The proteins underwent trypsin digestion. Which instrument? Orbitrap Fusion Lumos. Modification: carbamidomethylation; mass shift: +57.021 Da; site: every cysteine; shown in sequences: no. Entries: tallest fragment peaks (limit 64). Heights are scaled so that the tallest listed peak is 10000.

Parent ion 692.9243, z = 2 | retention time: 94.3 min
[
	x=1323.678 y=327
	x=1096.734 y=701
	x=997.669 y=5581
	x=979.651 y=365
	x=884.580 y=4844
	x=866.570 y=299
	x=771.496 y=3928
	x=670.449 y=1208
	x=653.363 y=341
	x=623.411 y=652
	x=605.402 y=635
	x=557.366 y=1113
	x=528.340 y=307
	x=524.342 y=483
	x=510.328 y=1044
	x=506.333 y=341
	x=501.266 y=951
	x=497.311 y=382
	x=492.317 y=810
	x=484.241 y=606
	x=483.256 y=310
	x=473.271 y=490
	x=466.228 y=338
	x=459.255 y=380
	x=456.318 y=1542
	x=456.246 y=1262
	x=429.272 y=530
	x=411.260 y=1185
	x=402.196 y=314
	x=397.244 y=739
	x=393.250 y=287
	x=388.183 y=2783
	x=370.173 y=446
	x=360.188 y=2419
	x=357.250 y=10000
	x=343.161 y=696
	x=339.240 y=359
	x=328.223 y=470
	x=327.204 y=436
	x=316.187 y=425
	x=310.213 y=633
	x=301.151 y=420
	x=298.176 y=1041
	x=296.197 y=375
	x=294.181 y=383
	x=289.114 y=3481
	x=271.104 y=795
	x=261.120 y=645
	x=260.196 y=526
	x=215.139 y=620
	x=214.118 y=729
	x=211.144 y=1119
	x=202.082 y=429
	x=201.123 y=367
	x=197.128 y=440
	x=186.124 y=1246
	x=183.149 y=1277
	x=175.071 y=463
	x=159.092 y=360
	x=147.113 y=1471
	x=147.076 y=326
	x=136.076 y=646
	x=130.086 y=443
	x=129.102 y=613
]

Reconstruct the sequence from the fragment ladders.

The precursor is at m/z 692.9243, its charge is 2+, and its neutral mass is 1383.834 Da.

y-ion series, C-terminus onward, starting at 19.018 (water plus a proton):
y1 147.113: +128.095 = K
y2 260.196: +113.083 = L/I
y3 357.250: +97.054 = P
y4 456.318: +99.068 = V
y5 557.366: +101.048 = T
y6 670.449: +113.083 = L/I
y7 771.496: +101.047 = T
y8 884.580: +113.084 = L/I
y9 997.669: +113.089 = L/I
y10 1096.734: +99.065 = V
Step from the last y ion to MH+: 288.11 = a gap that could be C(+57.02) + K, or C(+57.02) + Q

b series, N-terminal end first, starting from the mass of a proton (1.007):
b2 175.071: +174.064 = tentatively S + S
b3 289.114: +114.043 = N
b4 388.183: +99.069 = V
b5 501.266: +113.083 = L/I

From these steps alone: {174.064}NVLLTLTVPLK. Any L could be I.

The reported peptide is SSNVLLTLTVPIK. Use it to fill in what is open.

Gap 174.064 -> SS (174.064)
Its calculated mass is 1383.834 Da, and the precursor gives 1383.834.

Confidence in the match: 99%
Matched peaks: 129.10 y1-H2O+, 130.09 y1-NH3+, 147.08 a2+, 147.11 y1+, 175.07 b2+, 183.15 int. PI-CO, 186.12 int. NV-CO, 197.13 int. VP, 201.12 int. TV, 202.08 int. SN, 211.14 int. PI, 214.12 int. NV, 215.14 int. LT, 260.20 y2+, 261.12 a3+, 271.10 b3-H2O+, 289.11 b3+, 298.18 int. TVP, 301.15 int. SNV, 310.21 int. VPI, 316.19 int. TLT, 327.20 int. NVL, 328.22 int. LLT, 339.24 y3-H2O+, 357.25 y3+, 360.19 a4+, 370.17 b4-H2O+, 388.18 b4+, 411.26 int. LTVP, 429.27 int. LTLT, 456.32 y4+, 473.27 a5+, 483.26 b5-H2O+, 484.24 b5-NH3+, 501.27 b5+, 557.37 y5+, 670.45 y6+, 771.50 y7+, 866.57 y8-H2O+, 884.58 y8+, 979.65 y9-H2O+, 997.67 y9+, 1096.73 y10+